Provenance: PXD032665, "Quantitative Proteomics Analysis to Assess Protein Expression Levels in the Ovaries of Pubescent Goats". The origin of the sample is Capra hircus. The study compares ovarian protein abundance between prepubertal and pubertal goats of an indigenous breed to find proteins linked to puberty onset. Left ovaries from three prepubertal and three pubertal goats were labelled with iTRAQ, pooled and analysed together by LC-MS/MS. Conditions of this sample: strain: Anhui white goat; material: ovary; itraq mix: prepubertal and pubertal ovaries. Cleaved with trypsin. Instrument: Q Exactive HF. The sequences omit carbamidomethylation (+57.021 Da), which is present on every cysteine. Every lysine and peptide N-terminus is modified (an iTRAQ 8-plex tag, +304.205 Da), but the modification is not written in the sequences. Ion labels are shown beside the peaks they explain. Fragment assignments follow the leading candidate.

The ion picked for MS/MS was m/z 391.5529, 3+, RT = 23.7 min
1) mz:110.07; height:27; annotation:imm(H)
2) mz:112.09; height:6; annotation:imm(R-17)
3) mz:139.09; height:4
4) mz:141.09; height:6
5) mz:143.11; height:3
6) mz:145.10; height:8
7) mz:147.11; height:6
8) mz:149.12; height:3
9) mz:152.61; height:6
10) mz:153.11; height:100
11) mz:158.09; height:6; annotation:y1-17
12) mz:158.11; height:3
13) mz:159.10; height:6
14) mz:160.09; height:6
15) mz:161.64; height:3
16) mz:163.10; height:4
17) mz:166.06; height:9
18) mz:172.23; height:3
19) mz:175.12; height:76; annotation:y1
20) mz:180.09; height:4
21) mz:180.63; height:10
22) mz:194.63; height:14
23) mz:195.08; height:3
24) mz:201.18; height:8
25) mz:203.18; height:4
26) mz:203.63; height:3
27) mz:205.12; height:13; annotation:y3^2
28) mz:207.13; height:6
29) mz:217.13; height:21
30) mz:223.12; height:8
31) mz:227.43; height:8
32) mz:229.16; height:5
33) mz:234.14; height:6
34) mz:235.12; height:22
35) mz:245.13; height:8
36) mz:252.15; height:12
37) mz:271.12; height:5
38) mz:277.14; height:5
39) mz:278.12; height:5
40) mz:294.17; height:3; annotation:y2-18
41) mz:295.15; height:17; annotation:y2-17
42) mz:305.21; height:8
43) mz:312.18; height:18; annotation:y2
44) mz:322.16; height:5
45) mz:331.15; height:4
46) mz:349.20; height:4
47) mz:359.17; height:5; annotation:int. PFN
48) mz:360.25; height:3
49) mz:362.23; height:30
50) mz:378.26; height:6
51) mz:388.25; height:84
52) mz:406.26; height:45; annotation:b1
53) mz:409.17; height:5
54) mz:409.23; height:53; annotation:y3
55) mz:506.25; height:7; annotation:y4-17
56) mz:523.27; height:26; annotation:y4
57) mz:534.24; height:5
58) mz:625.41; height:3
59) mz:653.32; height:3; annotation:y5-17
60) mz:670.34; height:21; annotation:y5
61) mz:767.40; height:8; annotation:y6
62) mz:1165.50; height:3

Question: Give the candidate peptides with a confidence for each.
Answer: TPFNPHR
Confidence: secure

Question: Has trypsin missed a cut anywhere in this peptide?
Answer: There are none.

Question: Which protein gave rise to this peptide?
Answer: Serpin domain-containing protein (A0A8C2R6N4), residues 284 to 290 (other genes whose proteins hold it: 3).